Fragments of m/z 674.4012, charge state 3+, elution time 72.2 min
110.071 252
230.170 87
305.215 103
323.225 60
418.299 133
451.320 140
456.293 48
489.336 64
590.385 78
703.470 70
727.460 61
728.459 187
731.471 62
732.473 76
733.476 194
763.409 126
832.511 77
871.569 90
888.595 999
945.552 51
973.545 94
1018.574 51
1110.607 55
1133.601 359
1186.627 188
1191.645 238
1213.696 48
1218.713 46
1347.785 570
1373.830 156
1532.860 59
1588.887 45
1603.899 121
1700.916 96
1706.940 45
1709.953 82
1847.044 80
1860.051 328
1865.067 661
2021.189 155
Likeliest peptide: [TMTpro]-LATLEGEDPALRK[TMTpro], 99%
PTMs: a TMTpro tag on the N-terminus and a TMTpro tag on K13 | Elemental formula: C77[13C]14H155N19[15N]4O27 | Calculated mass: 2020.1814 Da | Share of listed intensity explained: 39% | Protein match: Pleckstrin and Sec7 domain containing 2 (Psd2, A0ABK0L6K1) | Location: 793-805 | Taxon: Rattus norvegicus | Order taken from the database: G6-E7, P9-R12
Fragment ions:
| m/z | ion |
|---|---|
| 451.320 | y(1) |
| 888.595 | y(5) |
| 1532.860 | y(11) |
| 1603.899 | y(12) |
| 418.299 | b(1) |
| 489.336 | b(2) |
| 590.385 | b(3) |
| 703.470 | b(4) |
| 832.511 | b(5) |
| 1018.574 | b(7) |
| 1133.601 | b(8) |
| 871.569 | y(5)-17 |
| 2021.189 | p |
| 305.215 | intact tag |

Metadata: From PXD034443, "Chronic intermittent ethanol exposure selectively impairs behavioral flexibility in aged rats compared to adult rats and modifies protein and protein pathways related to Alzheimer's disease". The origin of the sample is Rattus norvegicus. Conditions of this sample: material: hippocampus; time: young adult (8 weeks old at start); tmt mix: ethanol gavage and water gavage rats; fraction: 2. Digestion of the proteins employed trypsin. Data acquired on Q Exactive HF.